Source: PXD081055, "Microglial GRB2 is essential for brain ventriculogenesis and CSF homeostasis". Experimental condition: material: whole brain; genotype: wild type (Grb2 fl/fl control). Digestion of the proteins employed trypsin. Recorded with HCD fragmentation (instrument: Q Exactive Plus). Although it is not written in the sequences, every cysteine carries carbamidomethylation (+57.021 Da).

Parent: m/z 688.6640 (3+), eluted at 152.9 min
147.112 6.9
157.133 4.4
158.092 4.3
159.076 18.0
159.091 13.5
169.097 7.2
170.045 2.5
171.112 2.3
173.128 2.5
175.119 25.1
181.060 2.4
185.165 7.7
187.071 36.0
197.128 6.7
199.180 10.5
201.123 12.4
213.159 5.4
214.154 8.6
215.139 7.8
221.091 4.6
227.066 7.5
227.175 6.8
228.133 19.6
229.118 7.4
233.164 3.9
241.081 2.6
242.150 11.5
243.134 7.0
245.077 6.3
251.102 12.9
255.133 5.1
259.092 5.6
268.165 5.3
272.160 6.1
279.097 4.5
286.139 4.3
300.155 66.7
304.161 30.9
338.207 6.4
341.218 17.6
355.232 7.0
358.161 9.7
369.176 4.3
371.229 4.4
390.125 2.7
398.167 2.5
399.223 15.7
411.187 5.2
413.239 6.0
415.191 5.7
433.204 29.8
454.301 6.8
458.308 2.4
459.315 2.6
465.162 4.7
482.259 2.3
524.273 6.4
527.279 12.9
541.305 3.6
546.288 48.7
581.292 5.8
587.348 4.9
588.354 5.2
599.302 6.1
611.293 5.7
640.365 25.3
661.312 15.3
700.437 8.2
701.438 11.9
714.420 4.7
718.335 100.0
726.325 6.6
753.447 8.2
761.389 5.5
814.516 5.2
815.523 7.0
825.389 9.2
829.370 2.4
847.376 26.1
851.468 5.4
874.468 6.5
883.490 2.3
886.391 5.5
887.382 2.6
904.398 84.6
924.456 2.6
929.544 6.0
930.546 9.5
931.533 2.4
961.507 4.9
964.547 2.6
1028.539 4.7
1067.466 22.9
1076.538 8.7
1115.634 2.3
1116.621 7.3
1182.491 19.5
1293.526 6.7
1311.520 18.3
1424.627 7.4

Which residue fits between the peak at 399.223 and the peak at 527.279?
The residue matching the gap of 128.056 is glutamine (Q), residue mass 128.059.

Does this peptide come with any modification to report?
No, there is none to report.

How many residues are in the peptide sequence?
18 residues long.

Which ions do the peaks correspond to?
y1 175.119; y2 304.161; y3 433.204; y4 546.288; y5 661.312; y6 718.335; y7 847.376; y8 904.398; y9 1067.466; y10 1182.491; y11 1311.520; y12 1424.627; b2 187.071; b3 300.155; b4 399.223; b5 527.279; b6 640.365; b7 753.447; y1-NH3 158.092; y3-H2O 415.191; y7-H2O 829.370; y8-H2O 886.391; y11-H2O 1293.526; a2 159.076; a3 272.160; a4 371.229; internal LV-CO 185.165; internal LI-CO 199.180; internal DI-CO 201.123; internal LV 213.159; internal QL-CO 214.154; internal IE-CO 215.139; internal YG 221.091; internal ED-H2O 227.066; internal LI 227.175; internal VQ 228.133; internal DI 229.118; internal EE-H2O 241.081; internal QL 242.150; internal IE 243.134; internal ED 245.077; internal DY-CO 251.102; internal EE 259.092; internal DY 279.097; internal GDI 286.139; internal LVQ 341.218; internal QLI 355.232; internal IED 358.161; internal LVQL 454.301; internal EDYG 465.162

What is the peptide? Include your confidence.
DALVQLIEDYGEGDIEER, probability 99%

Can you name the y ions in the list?
y1, y2, y3, y4, y5, y6, y7, y8, y9, y10, y11 and y12.

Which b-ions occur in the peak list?
b2, b3, b4, b5, b6 and b7.

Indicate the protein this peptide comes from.
Purine-rich element-binding protein gamma (Purg, Q8R4E6), residues 237 to 254.

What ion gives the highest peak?
The peak at m/z 718.335 is the ion y6, which here means the last 6 residues (GDIEER), charge 1+.